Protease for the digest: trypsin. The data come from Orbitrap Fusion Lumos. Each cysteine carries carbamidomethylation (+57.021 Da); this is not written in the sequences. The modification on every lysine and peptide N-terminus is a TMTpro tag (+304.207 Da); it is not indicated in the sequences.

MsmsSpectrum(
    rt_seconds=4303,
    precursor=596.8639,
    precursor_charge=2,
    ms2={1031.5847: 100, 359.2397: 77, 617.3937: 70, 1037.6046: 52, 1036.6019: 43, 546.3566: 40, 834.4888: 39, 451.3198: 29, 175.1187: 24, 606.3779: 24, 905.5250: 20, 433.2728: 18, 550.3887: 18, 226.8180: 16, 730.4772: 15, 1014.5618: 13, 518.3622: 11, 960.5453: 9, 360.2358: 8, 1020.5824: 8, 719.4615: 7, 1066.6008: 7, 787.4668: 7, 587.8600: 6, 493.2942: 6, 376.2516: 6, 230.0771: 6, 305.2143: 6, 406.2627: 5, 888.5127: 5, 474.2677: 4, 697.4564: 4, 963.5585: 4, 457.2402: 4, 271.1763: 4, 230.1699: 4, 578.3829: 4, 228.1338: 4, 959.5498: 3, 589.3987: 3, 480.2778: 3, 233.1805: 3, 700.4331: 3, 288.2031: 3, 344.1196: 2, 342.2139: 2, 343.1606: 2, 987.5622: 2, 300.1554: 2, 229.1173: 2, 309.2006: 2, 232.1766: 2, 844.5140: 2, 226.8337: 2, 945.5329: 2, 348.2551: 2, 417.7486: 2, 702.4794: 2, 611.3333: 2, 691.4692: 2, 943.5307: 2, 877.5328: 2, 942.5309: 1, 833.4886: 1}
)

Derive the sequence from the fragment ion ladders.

The neutral mass of the precursor (m/z 596.8639, 2+) is 1191.713 Da.

The y series is read from the C-terminus and starts from water plus a proton (19.018):
y1 175.1187: +156.1009 = R
y2 288.2031: +113.0844 = L/I
y3 359.2397: +71.0366 = A
y4 474.2677: +115.0280 = D
y6 700.4331: +226.1654 = perhaps L/I + L/I
y7 787.4668: +87.0337 = S
Gap between the last y ion and the whole peptide (MH+): 405.25 = T with the terminal +304.21

Here is the b series, read from the N-terminus and starting from a proton (1.007):
b1 406.2627: +405.2554 = T with the terminal +304.21
b2 493.2942: +87.0315 = S
b3 606.3779: +113.0837 = L/I
b4 719.4615: +113.0836 = L/I
b5 834.4888: +115.0273 = D
b6 905.5250: +71.0362 = A
Last b -> MH+ - H2O (whole peptide): 269.18 = maybe L/I + R; order not shown

The matching sequence is TSLLDAIR, which has a calculated mass of 1191.715 Da. The masses do not tell L from I, so that choice is not read from the ladders.

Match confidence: 0.99
What each peak is: y1 = 175.1187 | y2 = 288.2031 | y3 = 359.2397 | y4 = 474.2677 | y6 = 700.4331 | y7 = 787.4668 | b1 = 406.2627 | b2 = 493.2942 | b3 = 606.3779 | b4 = 719.4615 | b5 = 834.4888 | b6 = 905.5250 | y2-NH3 = 271.1763 | y3-NH3 = 342.2139 | y4-NH3 = 457.2402 | a3 = 578.3829 | a4 = 691.4692 | a6 = 877.5328 | parent-H2O^2 = 587.8600 | LDA internal = 300.1554 | intact tag = 305.2143